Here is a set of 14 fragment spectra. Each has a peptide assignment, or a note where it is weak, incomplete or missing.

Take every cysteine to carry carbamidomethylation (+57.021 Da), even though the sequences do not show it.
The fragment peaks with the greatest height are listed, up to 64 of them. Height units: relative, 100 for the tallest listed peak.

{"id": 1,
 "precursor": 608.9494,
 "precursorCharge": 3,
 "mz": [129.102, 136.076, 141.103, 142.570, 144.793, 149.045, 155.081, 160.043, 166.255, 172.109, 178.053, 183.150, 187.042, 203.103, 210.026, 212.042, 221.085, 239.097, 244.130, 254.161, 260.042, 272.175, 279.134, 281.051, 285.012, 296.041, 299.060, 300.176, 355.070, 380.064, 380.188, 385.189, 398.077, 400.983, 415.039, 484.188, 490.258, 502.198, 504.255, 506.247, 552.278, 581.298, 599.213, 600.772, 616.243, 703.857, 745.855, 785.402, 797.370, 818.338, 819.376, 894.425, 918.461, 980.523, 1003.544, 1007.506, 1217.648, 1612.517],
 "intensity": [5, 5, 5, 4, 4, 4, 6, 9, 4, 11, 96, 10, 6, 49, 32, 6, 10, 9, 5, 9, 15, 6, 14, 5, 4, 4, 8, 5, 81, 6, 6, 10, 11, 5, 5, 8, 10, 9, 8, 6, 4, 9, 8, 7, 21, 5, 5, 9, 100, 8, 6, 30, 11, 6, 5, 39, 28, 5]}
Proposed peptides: {"RPHDYQPLPGMSENPS": 0.90}
Fragment ions: 797.370 b6 | 203.103 y2 | 1007.506 b8 | 894.425 b7 | 616.243 int PGMSEN | 254.161 b2 | 502.198 int PGMSE | 581.298 b10²⁺ | 504.255 b8²⁺ | 818.338 y8 | 506.247 b4 | 136.076 imm(Y)

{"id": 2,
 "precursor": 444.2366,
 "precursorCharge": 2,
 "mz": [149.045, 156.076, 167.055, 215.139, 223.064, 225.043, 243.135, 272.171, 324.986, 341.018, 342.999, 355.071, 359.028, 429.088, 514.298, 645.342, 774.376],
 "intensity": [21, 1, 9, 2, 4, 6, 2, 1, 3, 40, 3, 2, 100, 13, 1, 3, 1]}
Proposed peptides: {"LEMIEPR": 0.85}
Fragment ions: 645.342 y5 | 215.139 a2 | 243.135 b2 | 774.376 y6 | 272.171 y2 | 514.298 y4

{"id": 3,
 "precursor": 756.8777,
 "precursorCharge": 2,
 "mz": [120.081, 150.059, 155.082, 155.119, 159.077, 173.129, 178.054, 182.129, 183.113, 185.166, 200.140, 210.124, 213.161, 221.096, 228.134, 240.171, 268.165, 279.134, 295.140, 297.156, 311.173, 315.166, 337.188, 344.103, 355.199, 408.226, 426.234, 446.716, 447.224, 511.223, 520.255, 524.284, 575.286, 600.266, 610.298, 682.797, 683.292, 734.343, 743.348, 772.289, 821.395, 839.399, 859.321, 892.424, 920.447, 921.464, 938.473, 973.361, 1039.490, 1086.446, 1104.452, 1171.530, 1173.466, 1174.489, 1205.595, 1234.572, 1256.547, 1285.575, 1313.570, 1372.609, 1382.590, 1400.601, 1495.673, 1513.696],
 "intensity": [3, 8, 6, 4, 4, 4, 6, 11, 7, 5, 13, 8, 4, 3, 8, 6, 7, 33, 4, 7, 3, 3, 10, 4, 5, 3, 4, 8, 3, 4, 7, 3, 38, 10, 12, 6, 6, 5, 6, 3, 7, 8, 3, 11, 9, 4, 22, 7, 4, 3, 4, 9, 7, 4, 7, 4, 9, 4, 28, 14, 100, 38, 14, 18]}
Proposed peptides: {"AVGTPGGGGGGAVPGISAM": 0.90}
Fragment ions: 575.286 y6 | 938.473 b13 | 200.140 a3 | 920.447 b13-H2O | 210.124 b3-H2O | 228.134 b3 | 150.059 y1 | 839.399 b12 | 821.395 b12-H2O | 268.165 int AVP | 355.199 int VGTP | 426.234 b5 | 408.226 b5-H2O | 221.096 y2 | 311.173 b4-H2O

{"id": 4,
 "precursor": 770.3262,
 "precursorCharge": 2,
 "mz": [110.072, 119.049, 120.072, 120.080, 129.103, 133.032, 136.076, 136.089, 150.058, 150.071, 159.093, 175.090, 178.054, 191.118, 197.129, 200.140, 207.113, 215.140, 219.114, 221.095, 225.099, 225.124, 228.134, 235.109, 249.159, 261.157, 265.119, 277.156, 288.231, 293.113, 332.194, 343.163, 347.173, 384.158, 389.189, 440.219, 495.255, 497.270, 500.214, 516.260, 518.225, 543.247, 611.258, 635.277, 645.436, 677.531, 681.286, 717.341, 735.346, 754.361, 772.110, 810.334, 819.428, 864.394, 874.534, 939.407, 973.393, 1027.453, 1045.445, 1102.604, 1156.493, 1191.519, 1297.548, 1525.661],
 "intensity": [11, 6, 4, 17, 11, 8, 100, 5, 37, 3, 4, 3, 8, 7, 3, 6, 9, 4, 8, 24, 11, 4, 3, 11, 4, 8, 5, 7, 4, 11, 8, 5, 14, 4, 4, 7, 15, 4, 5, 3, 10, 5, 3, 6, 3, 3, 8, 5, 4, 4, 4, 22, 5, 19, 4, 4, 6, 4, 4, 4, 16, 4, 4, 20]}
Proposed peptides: {"FAQPGSFEYEYAM": 0.99}
Fragment ions: 136.076 imm(Y) | 150.058 y1 | 221.095 y2 | 864.394 b8 | 120.080 imm(F) | 1156.493 b10 | 347.173 b3 | 293.113 int EY | 235.109 int SF | 518.225 int PGSFE | 207.113 int SF-CO | 219.114 b2 | 681.286 int PGSFEY | 191.118 a2 | 717.341 b7-H2O | 265.119 int EY-CO | 1027.453 b9 | 384.158 y3 | 735.346 b7

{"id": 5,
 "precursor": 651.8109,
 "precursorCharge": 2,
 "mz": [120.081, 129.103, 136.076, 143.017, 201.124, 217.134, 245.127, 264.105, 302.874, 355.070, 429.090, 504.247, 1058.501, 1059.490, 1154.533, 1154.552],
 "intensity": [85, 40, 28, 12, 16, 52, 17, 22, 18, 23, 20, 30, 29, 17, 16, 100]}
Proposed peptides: {"FPSLLTHNENM": 0.45}
Fragment ions: 120.081 imm(F) | 217.134 a2 | 1058.501 y9 | 264.105 y2 | 245.127 b2

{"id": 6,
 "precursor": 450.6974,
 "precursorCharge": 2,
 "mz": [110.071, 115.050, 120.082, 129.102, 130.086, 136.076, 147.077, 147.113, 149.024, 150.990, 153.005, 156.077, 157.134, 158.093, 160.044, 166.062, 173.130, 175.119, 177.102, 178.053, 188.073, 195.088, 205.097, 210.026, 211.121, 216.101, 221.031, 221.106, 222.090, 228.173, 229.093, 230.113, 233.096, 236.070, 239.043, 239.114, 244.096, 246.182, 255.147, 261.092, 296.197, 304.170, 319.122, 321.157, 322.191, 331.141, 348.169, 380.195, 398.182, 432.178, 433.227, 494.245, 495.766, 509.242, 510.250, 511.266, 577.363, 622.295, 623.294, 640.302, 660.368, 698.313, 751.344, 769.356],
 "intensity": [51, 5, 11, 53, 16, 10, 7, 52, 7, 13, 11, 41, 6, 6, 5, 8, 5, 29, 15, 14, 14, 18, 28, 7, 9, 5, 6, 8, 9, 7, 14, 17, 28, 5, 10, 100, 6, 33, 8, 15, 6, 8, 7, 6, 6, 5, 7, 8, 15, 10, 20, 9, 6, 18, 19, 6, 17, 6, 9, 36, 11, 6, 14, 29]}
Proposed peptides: {"MEELHNQ": 0.80}
Fragment ions: 110.071 imm(H) | 769.356 y6 | 233.096 a2 | 509.242 int EELH | 398.182 y3 | 261.092 b2 | 751.344 y6-H2O | 494.245 y4-NH3 | 380.195 int ELH | 147.077 y1 | 511.266 y4 | 244.096 y2-NH3 | 622.295 y5-H2O

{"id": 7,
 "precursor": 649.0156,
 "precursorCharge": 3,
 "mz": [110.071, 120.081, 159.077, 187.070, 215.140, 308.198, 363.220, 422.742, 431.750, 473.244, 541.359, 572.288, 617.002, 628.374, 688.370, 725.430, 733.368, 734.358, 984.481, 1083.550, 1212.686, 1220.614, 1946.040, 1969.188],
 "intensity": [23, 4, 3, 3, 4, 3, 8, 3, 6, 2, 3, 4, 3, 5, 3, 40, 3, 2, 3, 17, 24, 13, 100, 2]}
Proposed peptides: {"PPLDFYPPGVHPSGLVPR": 0.90}
Fragment ions: 725.430 y7 | 1212.686 y12 | 110.071 imm(H) | 1083.550 b10 | 1220.614 b11 | 363.220 y7²⁺ | 431.750 y8²⁺ | 628.374 y6 | 120.081 imm(F) | 984.481 b9 | 688.370 y13²⁺ | 308.198 b3 | 422.742 y8-H2O²⁺ | 733.368 b6

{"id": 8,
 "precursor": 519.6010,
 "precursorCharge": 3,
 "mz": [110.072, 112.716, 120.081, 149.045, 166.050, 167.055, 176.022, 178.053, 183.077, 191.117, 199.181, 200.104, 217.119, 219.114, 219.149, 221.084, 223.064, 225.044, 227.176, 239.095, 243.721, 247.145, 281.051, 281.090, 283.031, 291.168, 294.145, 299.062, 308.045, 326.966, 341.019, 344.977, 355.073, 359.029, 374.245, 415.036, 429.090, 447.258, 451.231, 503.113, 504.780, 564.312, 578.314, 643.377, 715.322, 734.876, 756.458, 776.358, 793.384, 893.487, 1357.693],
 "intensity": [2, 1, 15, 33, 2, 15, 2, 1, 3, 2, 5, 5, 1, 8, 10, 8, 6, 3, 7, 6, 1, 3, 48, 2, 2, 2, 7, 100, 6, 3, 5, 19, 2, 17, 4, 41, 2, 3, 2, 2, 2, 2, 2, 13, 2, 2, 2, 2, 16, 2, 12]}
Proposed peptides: {"AQAMFDHIPVGVGSK": 0.90}
Fragment ions: 120.081 imm(F) | 643.377 y7 | 1357.693 y13 | 200.104 b2 | 183.077 b2-NH3 | 447.258 y5 | 578.314 y11²⁺ | 504.780 y10²⁺ | 734.876 y14-NH3²⁺ | 110.072 imm(H) | 291.168 y3 | 756.458 y8 | 217.119 y2-NH3

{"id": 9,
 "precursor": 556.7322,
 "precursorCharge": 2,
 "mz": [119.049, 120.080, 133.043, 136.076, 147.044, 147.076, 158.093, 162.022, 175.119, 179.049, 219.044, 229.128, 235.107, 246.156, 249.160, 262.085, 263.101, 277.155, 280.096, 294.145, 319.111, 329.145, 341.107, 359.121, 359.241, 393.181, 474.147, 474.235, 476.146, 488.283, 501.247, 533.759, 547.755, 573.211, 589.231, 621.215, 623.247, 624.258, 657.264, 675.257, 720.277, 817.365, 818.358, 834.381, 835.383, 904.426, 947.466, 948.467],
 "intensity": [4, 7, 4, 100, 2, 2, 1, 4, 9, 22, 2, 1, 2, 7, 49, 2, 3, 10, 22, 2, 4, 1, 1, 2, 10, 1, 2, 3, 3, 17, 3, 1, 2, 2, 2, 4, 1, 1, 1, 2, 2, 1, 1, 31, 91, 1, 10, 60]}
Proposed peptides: {"FDENDVITC": 0.85}
Fragment ions: 179.049 y1 | 280.096 y2 | 120.080 imm(F) | 621.215 b5 | 133.043 imm(C(cam)) | 474.235 y4-H2O | 263.101 b2 | 235.107 a2 | 720.277 b6 | 262.085 y2-H2O | 393.181 y3

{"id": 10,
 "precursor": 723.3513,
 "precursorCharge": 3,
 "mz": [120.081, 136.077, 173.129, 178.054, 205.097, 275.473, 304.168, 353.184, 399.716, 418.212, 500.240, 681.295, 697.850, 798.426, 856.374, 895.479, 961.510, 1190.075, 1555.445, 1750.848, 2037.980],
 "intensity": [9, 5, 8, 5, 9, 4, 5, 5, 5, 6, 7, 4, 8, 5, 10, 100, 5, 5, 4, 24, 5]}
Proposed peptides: {"FGVNPDGSPSSLDPPEHLFR": 0.90}
Fragment ions: 895.479 y7 | 1750.848 y16 | 205.097 b2 | 120.081 imm(F) | 697.850 y12²⁺ | 418.212 b4 | 798.426 y6 | 399.716 y6²⁺ | 304.168 b3

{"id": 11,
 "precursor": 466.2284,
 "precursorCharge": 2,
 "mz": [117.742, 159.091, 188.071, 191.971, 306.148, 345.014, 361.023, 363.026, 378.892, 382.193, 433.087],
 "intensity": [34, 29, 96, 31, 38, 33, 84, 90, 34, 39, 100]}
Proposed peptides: no reliable match

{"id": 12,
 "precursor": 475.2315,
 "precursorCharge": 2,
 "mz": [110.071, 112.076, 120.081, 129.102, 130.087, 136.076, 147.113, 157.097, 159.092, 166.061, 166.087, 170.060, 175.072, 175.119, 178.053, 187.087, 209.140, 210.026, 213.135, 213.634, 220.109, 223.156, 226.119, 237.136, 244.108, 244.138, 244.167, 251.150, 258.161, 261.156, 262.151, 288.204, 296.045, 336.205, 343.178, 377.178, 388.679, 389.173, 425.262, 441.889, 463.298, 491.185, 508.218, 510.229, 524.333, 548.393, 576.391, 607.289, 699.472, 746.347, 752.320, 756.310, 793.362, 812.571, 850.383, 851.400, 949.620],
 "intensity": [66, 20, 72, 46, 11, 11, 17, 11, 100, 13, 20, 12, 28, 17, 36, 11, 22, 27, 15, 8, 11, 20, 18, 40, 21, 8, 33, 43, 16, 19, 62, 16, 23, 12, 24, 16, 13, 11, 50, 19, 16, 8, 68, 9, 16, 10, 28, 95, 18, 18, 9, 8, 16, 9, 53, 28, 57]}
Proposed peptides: {"VGWVMDSR": 0.99}
Fragment ions: 159.092 imm(W) | 607.289 y5 | 508.218 y4 | 262.151 y2 | 850.383 y7 | 129.102 a2 | 343.178 b3 | 175.119 y1 | 793.362 y6 | 377.178 y3 | 388.679 y6-NH3²⁺ | 157.097 b2 | 491.185 y4-NH3 | 244.138 y2-H2O

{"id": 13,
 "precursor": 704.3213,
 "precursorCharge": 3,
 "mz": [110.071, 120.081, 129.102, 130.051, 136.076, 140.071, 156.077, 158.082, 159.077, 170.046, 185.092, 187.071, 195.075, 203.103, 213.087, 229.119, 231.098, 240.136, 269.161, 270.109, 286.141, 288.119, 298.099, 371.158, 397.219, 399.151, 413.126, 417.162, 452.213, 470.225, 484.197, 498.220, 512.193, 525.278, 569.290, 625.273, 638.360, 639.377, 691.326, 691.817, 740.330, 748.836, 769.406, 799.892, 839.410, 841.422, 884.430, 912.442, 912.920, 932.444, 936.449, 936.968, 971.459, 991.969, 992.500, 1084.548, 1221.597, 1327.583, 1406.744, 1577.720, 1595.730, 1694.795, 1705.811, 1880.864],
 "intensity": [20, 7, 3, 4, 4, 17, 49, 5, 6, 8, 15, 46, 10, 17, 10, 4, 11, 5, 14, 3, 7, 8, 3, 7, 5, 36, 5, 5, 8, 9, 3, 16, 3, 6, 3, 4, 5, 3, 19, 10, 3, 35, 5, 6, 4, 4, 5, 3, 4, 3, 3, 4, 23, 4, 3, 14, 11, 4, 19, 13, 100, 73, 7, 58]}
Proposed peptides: {"ETGEVVDCHLSDMLQQLH": 0.99}
Fragment ions: 1595.730 y13 | 1694.795 y14 | 1880.864 y16 | 156.077 y1 | 187.071 int GE | 399.151 b4-H2O | 748.836 y12²⁺ | 971.459 y8 | 110.071 imm(H) | 691.326 y11²⁺ | 203.103 a2 | 498.220 b5-H2O | 269.161 y2 | 1084.548 y9 | 1577.720 y13-H2O | 1221.597 y10 | 231.098 b2 | 213.087 b2-H2O | 288.119 b3 | 286.141 int GEV | 525.278 y4 | 159.077 int TG | 413.126 int DCH | 397.219 y3 | 638.360 y5 | 417.162 b4 | 769.406 y6 | 884.430 y7 | 229.119 int EV | 298.099 int CH | 270.109 b3-H2O | 512.193 int VDCH

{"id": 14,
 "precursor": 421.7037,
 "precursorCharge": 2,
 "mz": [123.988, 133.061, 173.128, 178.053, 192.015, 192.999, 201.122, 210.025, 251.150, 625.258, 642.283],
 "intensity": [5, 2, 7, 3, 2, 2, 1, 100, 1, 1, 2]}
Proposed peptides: {"DHSGLDAK": 0.35}
Fragment ions: 625.258 b6 | 201.122 y2-NH3

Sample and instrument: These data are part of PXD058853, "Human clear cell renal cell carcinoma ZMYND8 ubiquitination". Organism of origin: Homo sapiens. Proteolysis was carried out with trypsin. The mass spectrometer used for acquisition was LTQ Orbitrap Elite. Fragment peaks have been charge-reduced to 1+ wherever their charge could be determined.